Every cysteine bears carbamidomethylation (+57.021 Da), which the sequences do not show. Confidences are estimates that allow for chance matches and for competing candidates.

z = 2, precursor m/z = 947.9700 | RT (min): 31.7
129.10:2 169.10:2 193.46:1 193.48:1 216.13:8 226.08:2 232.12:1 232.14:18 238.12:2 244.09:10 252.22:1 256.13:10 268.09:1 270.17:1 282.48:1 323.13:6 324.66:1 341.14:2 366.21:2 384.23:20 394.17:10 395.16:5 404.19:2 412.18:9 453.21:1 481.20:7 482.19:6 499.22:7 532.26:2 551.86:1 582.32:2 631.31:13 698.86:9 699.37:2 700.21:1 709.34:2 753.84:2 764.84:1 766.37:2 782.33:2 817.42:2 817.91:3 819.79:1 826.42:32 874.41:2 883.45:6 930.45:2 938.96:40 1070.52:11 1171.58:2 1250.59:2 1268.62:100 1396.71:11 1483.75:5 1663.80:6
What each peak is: 1268.62 y12, 938.96 parent-H2O++, 826.42 y16++, 384.23 internal PASK, 232.14 y2, 631.31 y6, 1070.52 y10, 1396.71 y13, 256.13 internal PAS, 244.09 b2, 394.17 b4-H2O, 412.18 b4, 698.86 y13++, 216.13 internal SK, 499.22 b5, 481.20 b5-H2O, 323.13 b3-H2O, 1663.80 b16, 482.19 b5-NH3, 883.45 y17++, 1483.75 y14, 395.16 b4-NH3, 817.91 y16-NH3++, 238.12 internal PAS-H2O, 817.42 y16-H2O++, 226.08 b2-H2O, 169.10 internal PA, 766.37 b15-NH3++, 1171.58 y11, 874.41 y8, 404.19 y4, 341.14 b3, 582.32 internal PASKPT
Sequence: ENPASKPTPVQDVQGDGR
P(correct): 99%
Modified residues: none | Elemental formula: C78H127N25O30 | Monoisotopic mass: 1893.9181 Da | Bond coverage: 12 of 17 | Precursor neutral mass: 1893.925 Da | Order taken from the database: P9-V10, Q11-D12, V13-Q14, G15-D16, G17-R18

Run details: Sample origin: Homo sapiens. The peptide ions were fragmented by HCD.